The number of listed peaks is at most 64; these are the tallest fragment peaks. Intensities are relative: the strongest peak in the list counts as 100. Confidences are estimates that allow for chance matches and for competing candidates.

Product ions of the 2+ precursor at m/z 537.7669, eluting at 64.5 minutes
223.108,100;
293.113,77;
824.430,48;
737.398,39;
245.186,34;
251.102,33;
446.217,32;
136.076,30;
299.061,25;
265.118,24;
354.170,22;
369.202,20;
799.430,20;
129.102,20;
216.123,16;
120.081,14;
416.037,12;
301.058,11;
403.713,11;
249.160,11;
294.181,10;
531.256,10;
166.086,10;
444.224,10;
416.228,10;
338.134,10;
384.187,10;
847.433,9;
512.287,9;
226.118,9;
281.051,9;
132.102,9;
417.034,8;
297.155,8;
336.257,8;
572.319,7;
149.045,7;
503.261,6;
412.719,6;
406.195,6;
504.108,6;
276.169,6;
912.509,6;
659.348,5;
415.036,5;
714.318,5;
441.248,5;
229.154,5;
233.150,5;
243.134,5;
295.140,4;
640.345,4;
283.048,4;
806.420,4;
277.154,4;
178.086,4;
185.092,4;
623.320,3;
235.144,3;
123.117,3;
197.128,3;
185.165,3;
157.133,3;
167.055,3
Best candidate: SYSPQAFKF - confident, 99%
Modifications: none; Formula: C52H71N11O14; Monoisotopic mass: 1073.5182 Da; Error: +1.0 ppm; Intensity explained: 51%; Bonds covered: 7 of 8; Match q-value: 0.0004; Order not fixed by the main ion series: S1-Y2
Peaks accounted for: a2 at 223.108, y7 at 824.430, y6 at 737.398, b2 at 251.102, b8-H2O 2+ at 446.217, imm Y at 136.076, y6 2+ at 369.202, imm F at 120.081, y7-H2O 2+ at 403.713, y2 at 294.181, y1 at 166.086, internal PQAF at 444.224, b3 at 338.134, internal SPQA at 384.187, y4 at 512.287, internal PQ at 226.118, internal PQA at 297.155, internal PQAFK at 572.319, y7 2+ at 412.719, y2-H2O at 276.169, y3 at 441.248, y5 at 640.345, y7-H2O at 806.420, y2-NH3 at 277.154, internal SP at 185.092, y5-NH3 at 623.320

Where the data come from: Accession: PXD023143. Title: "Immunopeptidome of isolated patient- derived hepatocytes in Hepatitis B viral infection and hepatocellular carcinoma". Species sampled: Homo sapiens. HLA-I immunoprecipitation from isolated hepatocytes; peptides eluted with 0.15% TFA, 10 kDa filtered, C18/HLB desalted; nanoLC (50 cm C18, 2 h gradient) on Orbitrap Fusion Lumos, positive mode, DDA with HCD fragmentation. Keep in mind that nobody digested this sample with a protease before measuring it. Fragment spectra were generated by HCD and measured on Orbitrap Fusion Lumos.